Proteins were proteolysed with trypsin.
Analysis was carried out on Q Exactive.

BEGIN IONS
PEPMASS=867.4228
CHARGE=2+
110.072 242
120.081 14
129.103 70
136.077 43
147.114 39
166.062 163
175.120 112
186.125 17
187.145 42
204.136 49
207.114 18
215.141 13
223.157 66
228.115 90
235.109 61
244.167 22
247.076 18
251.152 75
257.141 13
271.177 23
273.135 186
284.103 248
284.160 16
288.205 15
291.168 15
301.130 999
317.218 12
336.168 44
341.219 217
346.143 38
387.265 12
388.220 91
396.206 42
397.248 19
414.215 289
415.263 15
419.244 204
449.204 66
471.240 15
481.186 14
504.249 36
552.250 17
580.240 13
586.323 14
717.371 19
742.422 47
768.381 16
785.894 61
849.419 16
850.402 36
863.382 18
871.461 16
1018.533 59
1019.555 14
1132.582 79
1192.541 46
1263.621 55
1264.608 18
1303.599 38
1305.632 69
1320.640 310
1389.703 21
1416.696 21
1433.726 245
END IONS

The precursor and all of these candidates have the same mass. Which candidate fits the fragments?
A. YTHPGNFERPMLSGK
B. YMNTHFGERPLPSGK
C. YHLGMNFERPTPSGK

It is C, YHLGMNFERPTPSGK. Series b and y, matched ions: 4 for A, 5 for B and 18 for C.

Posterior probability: 0.99
Labelled peaks: imm. H (110.07); imm. F (120.08); y1-H2O (129.10); imm. Y (136.08); y1 (147.11); y2-H2O (186.13); y2 (204.14); int(HL-CO) (223.16); int(HL) (251.15); a2 (273.14); y3 (291.17); b2 (301.13); y4 (388.22); b3-H2O (396.21); b3 (414.22); b4 (471.24); y6 (586.32); y13++ (717.37); y7 (742.42); y14++ (785.89); b7 (863.38); y8 (871.46); y9 (1018.53); y10 (1132.58); y11 (1263.62); y12-NH3 (1303.60); y12 (1320.64); y13-NH3 (1416.70); y13 (1433.73)